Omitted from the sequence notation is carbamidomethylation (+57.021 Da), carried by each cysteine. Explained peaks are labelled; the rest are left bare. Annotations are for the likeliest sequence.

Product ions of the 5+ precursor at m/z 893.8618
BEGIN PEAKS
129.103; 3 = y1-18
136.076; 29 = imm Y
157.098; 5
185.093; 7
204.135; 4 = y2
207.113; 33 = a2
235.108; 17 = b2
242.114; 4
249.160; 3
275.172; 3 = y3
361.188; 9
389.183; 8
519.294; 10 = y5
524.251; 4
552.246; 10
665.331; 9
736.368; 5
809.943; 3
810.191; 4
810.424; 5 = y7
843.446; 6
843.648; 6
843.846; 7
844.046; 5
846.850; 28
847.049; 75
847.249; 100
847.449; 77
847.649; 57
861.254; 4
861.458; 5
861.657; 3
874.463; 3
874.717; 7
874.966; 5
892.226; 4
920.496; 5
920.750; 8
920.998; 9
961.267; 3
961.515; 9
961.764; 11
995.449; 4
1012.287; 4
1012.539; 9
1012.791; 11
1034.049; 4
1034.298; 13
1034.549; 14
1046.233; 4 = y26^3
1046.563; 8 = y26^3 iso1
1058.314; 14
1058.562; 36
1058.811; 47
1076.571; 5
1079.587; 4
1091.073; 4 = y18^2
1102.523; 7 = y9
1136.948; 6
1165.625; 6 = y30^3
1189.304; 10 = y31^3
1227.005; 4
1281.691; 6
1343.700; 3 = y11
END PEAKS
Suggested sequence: YAPSGFYIASGDVSGKLRIWDTTQKEHLLKYEYQPFAGK at M+1, high, 90%
Monoisotopic mass: 4463.2590 Da
Matched intensity: 18%
Measured neutral mass: 4464.273 Da (M+1 peak)
Order taken from the database: Y1-A2, P3-I8, S10-V13, S14-D21, T22-L28, L29-K30, Y31-E32, Y33-Q34, P35-F36, G38-K39

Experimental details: Organism: Homo sapiens. Proteins were proteolysed with trypsin. Peptides were fragmented with HCD.